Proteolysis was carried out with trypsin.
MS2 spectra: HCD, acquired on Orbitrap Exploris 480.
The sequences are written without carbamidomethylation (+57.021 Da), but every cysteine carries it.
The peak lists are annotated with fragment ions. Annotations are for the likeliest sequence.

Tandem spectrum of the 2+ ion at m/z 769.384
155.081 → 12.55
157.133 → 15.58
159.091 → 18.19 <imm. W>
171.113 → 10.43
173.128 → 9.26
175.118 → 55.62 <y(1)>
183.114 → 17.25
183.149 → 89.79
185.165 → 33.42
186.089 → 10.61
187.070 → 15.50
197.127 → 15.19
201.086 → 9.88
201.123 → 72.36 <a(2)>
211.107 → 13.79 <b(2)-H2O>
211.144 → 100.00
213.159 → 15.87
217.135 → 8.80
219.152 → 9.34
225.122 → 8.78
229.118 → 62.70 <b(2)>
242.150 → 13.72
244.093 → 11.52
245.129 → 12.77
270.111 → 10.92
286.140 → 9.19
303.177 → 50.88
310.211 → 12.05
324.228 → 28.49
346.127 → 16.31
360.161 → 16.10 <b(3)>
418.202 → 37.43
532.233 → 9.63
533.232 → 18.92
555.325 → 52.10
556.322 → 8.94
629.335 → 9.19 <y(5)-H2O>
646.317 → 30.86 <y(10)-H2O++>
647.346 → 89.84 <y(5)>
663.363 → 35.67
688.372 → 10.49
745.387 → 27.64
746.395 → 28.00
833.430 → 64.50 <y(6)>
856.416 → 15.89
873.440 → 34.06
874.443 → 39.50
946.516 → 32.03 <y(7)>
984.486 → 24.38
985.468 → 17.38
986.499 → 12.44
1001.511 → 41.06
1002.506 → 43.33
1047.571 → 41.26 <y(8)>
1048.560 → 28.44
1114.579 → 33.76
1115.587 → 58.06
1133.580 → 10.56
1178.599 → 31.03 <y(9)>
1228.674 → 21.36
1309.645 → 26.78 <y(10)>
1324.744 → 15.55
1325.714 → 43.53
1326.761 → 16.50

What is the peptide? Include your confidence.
{"EVMMTLWPFVER": "99%"}

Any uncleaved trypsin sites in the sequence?
It has none.

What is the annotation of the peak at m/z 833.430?
At m/z 833.430: y(6), corresponding to the last 6 residues (WPFVER), charge 1+.

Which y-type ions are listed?
y1, y5, y6, y7, y8, y9 and y10.

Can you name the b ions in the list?
b2 and b3.